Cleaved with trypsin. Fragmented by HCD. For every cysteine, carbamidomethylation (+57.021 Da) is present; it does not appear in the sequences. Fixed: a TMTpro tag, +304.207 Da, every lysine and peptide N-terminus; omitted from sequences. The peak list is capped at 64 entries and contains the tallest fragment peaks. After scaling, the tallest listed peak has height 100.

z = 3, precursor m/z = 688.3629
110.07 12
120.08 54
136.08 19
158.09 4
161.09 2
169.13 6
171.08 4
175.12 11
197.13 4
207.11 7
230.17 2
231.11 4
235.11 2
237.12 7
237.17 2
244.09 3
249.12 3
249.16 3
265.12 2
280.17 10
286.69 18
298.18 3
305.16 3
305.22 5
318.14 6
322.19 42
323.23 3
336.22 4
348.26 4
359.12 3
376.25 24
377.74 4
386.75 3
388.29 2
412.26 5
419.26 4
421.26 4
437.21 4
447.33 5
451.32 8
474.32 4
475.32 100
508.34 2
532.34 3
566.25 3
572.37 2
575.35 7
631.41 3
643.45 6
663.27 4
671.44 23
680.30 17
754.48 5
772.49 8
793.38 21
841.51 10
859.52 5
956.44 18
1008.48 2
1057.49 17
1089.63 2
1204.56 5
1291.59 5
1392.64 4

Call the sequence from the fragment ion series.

The precursor, m/z 688.3629 with charge state 3+, has neutral mass 2062.067 Da.

y-ion series, C-terminus onward, starting at 19.018 (water plus a proton):
y1 175.12: +156.10 = R
y2 322.19: +147.07 = F
y3 437.21: +115.02 = D
y4 566.25: +129.04 = E
y5 680.30: +114.05 = N
y6 793.38: +113.08 = L/I
y7 956.44: +163.06 = Y
y8 1057.49: +101.05 = T
y9 1204.56: +147.07 = F
y10 1291.59: +87.03 = S
y11 1392.64: +101.05 = T
Final y -> MH+: 670.43 = an unresolved gap

b ladder, read from the N-terminal end, beginning with a proton (1.007):
b1 376.25: +375.24 = A with the terminal +304.21
b2 475.32: +99.07 = V
b3 572.37: +97.05 = P
b4 671.44: +99.07 = V
b5 772.49: +101.05 = T
b6 859.52: +87.03 = S

Match = AVPVTSFTYINEDFR, mass (calc.) = 2062.070 Da. Caveat: nothing in these steps tells L from I.

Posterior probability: 0.99
Peak annotations: 475.32 (b2+); 120.08 (immonium F); 322.19 (y2+); 376.25 (b1+); 671.44 (b4+); 793.38 (y6+); 136.08 (immonium Y); 956.44 (y7+); 1057.49 (y8+); 680.30 (y5+); 175.12 (y1+); 841.51 (b6-H2O+); 280.17 (internal-PVT-H2O); 772.49 (b5+); 207.11 (internal-SF-CO); 237.12 (internal-TY-CO); 169.13 (internal-VP-CO); 643.45 (a4+); 1204.56 (y9+); 754.48 (b5-H2O+); 859.52 (b6+); 305.22 (tag ion); 447.33 (a2+); 1291.59 (y10+); 158.09 (y1-NH3+); 231.11 (internal-FT-H2O); 437.21 (y3+); 197.13 (internal-VP); 1392.64 (y11+); 663.27 (y5-NH3+); 348.26 (a1+); 359.12 (internal-NED); 305.16 (y2-NH3+); 249.12 (internal-FT); 298.18 (internal-PVT); 566.25 (y4+); 244.09 (internal-NE); 265.12 (internal-TY); 235.11 (internal-SF); 572.37 (b3+); 1089.63 (b8-H2O+)